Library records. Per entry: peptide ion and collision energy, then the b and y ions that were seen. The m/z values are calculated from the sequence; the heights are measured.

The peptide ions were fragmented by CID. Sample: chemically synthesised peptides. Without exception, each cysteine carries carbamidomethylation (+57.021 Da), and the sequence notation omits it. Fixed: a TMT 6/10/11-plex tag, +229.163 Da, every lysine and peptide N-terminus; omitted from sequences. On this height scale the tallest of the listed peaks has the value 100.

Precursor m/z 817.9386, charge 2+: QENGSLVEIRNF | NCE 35
280.129|2% (y2)
358.229|14% (b1)
436.230|7% (y3)
487.271|22% (b2)
549.314|84% (y4)
574.807|1% (y10(2+))
601.314|11% (b3)
639.328|1% (y11(2+))
658.336|7% (b4)
678.357|51% (y5)
735.399|99% (b11(2+))
745.368|42% (b5)
777.425|12% (y6)
858.452|34% (b6)
890.509|6% (y7)
957.520|40% (b7)
977.541|5% (y8)
1034.563|14% (y9)
1086.563|100% (b8)
1148.606|27% (y10)
1199.647|13% (b9)
1277.648|18% (y11)

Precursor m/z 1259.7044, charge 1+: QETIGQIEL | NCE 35
358.229|2% (b1)
487.271|18% (b2)
588.319|28% (b3)
701.403|38% (b4)
758.425|21% (b5)
886.483|100% (b6)
999.567|91% (b7)
1128.610|99% (b8)

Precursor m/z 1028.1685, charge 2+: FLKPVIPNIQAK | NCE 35
376.276|9% (y1)
377.239|6% (b1)
447.313|10% (y2)
490.323|7% (b2)
575.371|9% (y3)
578.897|4% (b6(2+))
684.444|3% (b8(2+))
688.456|4% (y4)
740.986|3% (b9(2+))
783.511|10% (y10(2+))
802.498|2% (y5)
805.016|2% (b10(2+))
840.053|12% (y11(2+))
840.534|6% (b11(2+))
847.581|93% (b3)
899.551|85% (y6)
944.633|2% (b4)
1012.635|9% (y7)
1043.702|18% (b5)
1111.704|2% (y8)
1156.786|52% (b6)
1208.756|100% (y9)
1367.881|4% (b8)
1480.966|8% (b9)
1566.014|10% (y10)
1609.024|8% (b10)
1679.098|5% (y11)
1680.061|10% (b11)

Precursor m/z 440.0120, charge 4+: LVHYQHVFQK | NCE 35
252.671|4% (y2(2+))
290.194|8% (b3(2+))
326.205|13% (y3(2+))
336.526|6% (b6(3+))
343.254|6% (b1)
369.548|12% (b7(3+))
371.726|2% (b4(2+))
375.739|3% (y4(2+))
376.276|28% (y1)
418.571|16% (b8(3+))
442.323|1% (b2)
444.269|2% (y5(2+))
461.257|14% (b9(3+))
504.334|100% (y2)
508.298|2% (y6(2+))
553.819|60% (b7(2+))
579.382|5% (b3)
589.830|14% (y7(2+))
627.353|17% (b8(2+))
651.403|10% (y3)
870.503|2% (b5)

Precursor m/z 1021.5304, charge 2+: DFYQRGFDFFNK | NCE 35
345.197|2% (b1)
376.276|6% (y1)
490.319|5% (y2)
492.266|2% (b2)
629.806|3% (b8(2+))
630.340|1% (y8(2+))
637.387|4% (y3)
655.329|3% (b3)
775.901|1% (y10(2+))
776.875|2% (b10(2+))
783.387|6% (b4)
784.456|68% (y4)
833.896|2% (b11(2+))
849.435|100% (y11(2+))
899.482|4% (y5)
939.489|5% (b5)
996.510|1% (b6)
1046.551|1% (y6)
1103.572|11% (y7)
1143.578|3% (b7)
1258.605|58% (b8)
1259.673|30% (y8)
1405.674|1% (b9)
1552.742|2% (b10)
1666.785|3% (b11)
1697.864|2% (y11)

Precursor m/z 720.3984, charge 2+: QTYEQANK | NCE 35
345.211|2% (y4(2+))
358.229|9% (b1)
376.276|24% (y1)
459.276|15% (b2)
490.319|17% (y2)
491.264|11% (y6(2+))
561.356|9% (y3)
622.340|17% (b3)
689.414|100% (y4)
751.382|39% (b4)
818.457|17% (y5)
879.441|22% (b5)
950.478|9% (b6)
981.520|17% (y6)
1064.521|26% (b7)
1082.568|31% (y7)